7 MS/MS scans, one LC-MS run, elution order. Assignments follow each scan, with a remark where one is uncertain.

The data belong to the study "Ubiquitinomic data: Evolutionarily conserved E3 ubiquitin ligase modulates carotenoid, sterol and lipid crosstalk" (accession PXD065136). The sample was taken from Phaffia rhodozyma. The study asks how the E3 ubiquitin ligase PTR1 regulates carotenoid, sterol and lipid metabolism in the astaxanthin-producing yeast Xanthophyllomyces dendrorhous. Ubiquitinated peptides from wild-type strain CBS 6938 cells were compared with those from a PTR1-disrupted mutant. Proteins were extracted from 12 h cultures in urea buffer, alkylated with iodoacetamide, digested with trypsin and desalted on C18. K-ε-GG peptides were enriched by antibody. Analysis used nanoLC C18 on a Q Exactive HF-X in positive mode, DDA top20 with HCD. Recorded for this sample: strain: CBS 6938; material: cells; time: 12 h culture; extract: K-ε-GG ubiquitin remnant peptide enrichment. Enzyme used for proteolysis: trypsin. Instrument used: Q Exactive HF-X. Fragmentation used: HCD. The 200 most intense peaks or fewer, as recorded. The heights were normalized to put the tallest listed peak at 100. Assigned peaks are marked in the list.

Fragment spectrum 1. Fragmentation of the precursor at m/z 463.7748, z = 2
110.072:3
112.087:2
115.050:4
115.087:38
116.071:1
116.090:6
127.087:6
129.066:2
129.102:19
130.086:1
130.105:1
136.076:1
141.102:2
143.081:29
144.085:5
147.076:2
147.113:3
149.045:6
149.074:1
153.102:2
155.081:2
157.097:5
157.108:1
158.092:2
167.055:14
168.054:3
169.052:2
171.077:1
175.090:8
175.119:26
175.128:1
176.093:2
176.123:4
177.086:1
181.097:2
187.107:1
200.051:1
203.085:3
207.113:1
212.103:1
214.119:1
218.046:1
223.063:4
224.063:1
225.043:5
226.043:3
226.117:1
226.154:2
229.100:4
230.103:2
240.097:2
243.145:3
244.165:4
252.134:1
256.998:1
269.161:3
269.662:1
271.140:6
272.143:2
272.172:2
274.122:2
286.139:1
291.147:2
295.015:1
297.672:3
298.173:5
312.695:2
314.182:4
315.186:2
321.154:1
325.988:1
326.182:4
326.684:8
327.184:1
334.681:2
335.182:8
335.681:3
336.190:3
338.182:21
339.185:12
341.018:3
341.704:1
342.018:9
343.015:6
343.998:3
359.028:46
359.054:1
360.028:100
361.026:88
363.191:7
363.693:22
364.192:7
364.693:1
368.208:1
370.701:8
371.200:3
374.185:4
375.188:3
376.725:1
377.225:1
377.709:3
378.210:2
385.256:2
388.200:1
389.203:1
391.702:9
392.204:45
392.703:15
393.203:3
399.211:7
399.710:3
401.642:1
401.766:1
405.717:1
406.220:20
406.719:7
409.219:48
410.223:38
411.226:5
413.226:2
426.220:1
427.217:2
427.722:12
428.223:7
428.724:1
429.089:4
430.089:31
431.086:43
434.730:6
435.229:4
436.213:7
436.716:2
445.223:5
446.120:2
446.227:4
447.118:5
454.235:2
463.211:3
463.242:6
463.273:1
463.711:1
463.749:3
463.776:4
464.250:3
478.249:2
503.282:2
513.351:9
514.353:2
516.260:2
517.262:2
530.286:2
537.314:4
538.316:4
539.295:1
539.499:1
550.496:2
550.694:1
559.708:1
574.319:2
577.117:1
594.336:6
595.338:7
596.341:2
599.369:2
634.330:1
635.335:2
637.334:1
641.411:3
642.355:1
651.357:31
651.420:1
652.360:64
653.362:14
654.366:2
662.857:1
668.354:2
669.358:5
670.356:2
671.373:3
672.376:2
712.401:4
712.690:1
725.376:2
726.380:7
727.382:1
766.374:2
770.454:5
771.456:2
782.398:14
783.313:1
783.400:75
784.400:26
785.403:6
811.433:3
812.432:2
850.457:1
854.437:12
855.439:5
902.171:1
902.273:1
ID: not identified
Observed mass: 925.535 Da

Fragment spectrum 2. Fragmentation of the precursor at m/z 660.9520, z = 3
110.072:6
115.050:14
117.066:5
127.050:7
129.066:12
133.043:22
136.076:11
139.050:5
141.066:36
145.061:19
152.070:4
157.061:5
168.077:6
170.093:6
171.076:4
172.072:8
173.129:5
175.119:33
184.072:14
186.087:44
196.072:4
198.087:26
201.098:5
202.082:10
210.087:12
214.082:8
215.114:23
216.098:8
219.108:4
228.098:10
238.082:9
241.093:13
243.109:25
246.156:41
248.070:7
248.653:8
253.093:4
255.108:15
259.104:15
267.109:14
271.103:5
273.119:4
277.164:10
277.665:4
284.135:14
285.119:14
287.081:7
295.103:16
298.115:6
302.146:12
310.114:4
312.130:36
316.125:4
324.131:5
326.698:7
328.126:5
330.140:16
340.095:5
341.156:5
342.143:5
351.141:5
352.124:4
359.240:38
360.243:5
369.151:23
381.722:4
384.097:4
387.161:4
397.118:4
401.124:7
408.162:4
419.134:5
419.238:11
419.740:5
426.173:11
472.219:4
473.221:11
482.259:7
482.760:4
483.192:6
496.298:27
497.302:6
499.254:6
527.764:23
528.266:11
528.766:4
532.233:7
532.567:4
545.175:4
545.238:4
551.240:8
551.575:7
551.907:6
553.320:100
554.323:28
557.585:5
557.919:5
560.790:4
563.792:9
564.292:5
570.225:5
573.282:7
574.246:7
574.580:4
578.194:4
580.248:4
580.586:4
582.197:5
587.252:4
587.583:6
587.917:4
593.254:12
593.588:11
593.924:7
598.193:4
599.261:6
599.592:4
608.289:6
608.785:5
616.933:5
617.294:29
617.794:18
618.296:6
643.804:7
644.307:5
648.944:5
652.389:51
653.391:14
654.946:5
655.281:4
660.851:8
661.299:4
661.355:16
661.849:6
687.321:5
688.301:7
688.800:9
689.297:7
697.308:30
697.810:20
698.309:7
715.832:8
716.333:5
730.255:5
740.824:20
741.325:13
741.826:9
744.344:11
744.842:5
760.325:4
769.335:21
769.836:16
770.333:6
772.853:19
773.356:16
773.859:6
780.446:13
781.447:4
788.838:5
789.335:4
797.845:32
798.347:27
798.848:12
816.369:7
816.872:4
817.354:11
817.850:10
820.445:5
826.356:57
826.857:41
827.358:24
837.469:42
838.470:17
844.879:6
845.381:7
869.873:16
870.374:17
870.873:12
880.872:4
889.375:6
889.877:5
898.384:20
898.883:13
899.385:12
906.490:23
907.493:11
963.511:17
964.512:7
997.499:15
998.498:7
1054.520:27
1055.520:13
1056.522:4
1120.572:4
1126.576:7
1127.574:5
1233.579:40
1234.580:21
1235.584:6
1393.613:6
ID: no peptide assigned
Observed mass: 1979.834 Da

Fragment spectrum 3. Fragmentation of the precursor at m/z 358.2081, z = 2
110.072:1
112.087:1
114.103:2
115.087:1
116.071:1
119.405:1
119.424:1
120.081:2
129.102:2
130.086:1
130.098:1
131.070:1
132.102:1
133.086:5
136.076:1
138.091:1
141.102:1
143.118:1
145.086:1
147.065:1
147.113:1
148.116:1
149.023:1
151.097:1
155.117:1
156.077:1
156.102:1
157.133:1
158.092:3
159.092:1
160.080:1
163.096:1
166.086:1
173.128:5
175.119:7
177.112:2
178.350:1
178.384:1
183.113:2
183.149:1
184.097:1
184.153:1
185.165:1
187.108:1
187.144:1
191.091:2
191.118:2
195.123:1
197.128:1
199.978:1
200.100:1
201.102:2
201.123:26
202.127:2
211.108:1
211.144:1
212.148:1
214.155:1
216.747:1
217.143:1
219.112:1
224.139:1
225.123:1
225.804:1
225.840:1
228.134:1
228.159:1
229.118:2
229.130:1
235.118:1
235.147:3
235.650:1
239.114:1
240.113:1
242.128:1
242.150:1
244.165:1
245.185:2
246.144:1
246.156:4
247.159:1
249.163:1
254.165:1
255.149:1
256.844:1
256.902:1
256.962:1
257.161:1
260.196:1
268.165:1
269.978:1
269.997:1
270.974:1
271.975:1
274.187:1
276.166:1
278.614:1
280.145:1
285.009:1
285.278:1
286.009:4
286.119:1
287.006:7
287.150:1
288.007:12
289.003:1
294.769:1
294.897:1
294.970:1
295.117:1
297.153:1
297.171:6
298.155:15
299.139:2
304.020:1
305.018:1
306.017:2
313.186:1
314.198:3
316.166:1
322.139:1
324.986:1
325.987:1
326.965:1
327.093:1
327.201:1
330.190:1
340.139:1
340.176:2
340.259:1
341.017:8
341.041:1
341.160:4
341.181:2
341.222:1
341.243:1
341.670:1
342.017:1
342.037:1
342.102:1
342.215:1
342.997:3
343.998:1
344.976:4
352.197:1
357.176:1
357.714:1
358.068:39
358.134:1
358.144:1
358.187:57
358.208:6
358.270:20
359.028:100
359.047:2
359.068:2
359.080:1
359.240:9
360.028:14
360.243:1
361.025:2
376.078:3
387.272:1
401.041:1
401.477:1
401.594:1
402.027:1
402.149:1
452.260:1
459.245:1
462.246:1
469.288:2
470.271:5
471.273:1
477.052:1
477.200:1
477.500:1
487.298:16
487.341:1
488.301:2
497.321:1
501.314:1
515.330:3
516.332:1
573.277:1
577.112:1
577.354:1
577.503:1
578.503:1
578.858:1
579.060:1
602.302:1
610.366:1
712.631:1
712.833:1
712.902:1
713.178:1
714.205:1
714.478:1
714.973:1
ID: none found
Observed mass: 714.402 Da

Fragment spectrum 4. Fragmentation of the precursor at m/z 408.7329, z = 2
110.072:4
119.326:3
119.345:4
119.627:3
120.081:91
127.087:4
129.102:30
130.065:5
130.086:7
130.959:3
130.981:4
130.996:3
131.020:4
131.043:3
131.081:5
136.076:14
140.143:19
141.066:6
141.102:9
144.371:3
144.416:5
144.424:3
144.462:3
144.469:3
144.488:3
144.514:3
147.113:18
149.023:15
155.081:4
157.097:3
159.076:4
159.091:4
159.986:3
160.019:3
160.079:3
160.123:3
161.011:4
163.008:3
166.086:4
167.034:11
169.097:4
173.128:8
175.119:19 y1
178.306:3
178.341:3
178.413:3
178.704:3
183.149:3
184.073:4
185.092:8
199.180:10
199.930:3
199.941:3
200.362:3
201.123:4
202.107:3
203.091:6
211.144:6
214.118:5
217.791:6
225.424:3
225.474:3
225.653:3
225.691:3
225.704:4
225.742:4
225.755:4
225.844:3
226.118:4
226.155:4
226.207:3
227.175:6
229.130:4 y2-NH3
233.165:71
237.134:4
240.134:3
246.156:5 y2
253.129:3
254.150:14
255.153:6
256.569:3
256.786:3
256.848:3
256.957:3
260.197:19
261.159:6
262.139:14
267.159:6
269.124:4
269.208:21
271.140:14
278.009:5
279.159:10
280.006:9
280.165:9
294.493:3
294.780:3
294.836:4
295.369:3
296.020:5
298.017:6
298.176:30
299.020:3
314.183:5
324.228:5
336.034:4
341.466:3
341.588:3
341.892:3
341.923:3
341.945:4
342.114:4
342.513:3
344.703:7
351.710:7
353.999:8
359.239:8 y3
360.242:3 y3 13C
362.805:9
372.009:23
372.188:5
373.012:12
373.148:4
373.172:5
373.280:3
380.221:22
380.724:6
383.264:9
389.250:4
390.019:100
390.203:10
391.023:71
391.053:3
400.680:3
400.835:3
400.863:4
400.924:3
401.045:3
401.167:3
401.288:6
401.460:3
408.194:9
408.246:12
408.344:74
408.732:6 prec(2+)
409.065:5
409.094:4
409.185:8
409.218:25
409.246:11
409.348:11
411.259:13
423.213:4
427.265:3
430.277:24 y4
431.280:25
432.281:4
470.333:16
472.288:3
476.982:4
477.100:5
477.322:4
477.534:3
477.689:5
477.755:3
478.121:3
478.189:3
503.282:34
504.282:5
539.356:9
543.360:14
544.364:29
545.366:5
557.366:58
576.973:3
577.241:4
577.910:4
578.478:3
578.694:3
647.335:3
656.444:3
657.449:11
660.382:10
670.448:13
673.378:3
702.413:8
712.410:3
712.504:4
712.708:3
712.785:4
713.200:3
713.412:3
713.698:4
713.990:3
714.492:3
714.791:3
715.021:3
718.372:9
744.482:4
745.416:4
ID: TLDGAIAR - 55%; alternatively other - 45%
Observed mass: 815.451 Da

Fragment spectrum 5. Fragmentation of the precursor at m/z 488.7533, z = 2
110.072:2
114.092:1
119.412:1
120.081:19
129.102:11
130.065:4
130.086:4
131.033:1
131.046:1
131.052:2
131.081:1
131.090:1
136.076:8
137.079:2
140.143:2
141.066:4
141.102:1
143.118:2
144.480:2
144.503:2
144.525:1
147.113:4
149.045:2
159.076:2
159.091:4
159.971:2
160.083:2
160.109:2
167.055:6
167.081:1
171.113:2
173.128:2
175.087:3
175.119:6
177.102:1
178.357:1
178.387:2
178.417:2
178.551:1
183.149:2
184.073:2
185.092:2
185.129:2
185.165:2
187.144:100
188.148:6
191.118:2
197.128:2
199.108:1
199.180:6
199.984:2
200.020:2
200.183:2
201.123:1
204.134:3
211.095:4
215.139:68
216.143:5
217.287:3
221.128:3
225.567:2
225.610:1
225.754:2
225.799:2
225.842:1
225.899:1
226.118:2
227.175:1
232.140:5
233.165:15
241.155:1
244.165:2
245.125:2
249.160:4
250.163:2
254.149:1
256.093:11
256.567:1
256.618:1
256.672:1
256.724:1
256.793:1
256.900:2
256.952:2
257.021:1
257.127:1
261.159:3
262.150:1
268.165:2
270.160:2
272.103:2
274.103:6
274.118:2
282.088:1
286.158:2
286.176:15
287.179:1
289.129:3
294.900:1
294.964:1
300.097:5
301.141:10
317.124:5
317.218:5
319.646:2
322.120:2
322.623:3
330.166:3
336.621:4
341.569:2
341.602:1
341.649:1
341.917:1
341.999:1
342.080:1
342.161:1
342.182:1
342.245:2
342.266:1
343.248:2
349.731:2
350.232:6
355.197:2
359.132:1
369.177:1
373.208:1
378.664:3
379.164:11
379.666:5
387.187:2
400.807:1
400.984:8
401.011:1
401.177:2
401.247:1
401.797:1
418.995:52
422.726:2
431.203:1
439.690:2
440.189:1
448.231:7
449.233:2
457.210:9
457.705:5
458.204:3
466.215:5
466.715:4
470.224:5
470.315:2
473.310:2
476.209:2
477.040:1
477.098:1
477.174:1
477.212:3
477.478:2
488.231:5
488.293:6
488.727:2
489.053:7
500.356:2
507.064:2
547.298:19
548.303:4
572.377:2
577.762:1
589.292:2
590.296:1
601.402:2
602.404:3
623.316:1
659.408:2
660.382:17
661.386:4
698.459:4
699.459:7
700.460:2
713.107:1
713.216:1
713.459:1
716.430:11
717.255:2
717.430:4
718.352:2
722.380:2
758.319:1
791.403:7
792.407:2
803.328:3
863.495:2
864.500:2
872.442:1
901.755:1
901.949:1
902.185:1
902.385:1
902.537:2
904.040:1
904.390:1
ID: none found
Observed mass: 975.492 Da

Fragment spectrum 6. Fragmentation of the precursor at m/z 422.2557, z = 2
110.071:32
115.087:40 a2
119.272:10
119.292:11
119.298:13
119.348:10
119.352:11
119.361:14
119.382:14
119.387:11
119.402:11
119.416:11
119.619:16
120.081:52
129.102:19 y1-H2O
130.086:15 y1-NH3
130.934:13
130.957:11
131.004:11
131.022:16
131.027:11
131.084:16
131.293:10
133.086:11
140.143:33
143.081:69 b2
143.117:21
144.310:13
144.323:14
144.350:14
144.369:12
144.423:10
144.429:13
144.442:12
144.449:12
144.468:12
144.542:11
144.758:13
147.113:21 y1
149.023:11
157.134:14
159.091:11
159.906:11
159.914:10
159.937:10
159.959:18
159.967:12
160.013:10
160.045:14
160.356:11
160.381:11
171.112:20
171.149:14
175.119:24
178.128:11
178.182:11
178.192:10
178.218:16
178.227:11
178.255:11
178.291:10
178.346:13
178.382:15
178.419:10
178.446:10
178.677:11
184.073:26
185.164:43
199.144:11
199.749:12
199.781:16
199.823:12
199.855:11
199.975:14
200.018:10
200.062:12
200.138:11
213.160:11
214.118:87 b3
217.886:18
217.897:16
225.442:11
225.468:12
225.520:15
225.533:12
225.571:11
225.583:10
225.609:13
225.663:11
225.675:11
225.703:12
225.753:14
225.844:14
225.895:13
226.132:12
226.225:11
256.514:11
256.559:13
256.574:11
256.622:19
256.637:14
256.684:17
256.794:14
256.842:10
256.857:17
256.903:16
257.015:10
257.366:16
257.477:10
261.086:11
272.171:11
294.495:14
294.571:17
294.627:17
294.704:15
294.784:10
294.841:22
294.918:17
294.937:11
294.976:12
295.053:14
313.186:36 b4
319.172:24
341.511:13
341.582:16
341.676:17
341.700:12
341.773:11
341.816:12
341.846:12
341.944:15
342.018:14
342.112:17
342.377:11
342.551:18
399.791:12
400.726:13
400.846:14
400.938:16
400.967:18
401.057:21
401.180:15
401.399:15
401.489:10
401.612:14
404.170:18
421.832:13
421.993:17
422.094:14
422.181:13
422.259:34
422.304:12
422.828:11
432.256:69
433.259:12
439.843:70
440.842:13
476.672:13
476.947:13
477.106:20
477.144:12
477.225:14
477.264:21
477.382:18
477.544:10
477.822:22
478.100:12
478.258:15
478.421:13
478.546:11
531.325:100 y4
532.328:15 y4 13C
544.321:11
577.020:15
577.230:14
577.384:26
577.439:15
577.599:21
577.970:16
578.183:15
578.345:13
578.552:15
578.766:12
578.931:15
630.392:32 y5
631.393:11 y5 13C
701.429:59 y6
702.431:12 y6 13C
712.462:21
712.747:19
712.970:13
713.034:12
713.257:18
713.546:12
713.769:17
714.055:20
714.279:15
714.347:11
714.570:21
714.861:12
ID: AAAVRLDK - 25%; alternatively other - 75%
Observed mass: 842.497 Da

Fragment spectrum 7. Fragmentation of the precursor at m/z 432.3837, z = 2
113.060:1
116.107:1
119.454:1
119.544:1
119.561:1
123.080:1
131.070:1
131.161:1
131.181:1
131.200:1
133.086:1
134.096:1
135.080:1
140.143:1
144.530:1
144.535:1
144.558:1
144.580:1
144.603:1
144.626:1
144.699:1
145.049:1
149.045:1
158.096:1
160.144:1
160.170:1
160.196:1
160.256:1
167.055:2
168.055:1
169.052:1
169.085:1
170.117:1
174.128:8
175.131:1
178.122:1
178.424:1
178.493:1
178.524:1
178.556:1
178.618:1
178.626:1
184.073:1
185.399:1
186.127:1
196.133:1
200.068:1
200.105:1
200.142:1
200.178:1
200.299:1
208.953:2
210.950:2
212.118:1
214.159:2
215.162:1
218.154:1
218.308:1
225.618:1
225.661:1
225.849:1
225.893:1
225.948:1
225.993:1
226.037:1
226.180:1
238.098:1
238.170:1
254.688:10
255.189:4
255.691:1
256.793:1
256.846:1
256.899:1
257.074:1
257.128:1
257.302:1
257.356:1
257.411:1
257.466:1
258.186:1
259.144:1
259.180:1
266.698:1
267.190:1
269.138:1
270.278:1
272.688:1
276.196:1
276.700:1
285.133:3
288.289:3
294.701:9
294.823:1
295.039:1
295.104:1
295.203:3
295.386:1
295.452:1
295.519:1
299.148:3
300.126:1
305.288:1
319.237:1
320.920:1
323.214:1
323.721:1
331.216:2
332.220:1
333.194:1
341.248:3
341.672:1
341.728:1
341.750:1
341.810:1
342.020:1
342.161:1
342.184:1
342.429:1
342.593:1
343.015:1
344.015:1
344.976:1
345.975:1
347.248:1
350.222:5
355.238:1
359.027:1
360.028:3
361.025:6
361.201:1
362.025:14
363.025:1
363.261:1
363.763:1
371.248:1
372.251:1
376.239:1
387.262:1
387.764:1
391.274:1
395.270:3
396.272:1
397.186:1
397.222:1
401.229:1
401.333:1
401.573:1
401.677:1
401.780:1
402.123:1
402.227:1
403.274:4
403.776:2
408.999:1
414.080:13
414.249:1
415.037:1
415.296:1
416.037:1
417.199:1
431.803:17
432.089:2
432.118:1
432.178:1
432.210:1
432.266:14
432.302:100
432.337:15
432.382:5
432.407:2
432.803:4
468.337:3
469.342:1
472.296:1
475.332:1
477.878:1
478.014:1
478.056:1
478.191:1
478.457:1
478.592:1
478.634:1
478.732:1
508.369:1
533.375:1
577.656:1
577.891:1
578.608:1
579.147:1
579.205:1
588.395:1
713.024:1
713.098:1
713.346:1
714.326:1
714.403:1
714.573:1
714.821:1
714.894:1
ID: unidentified
Observed mass: 862.753 Da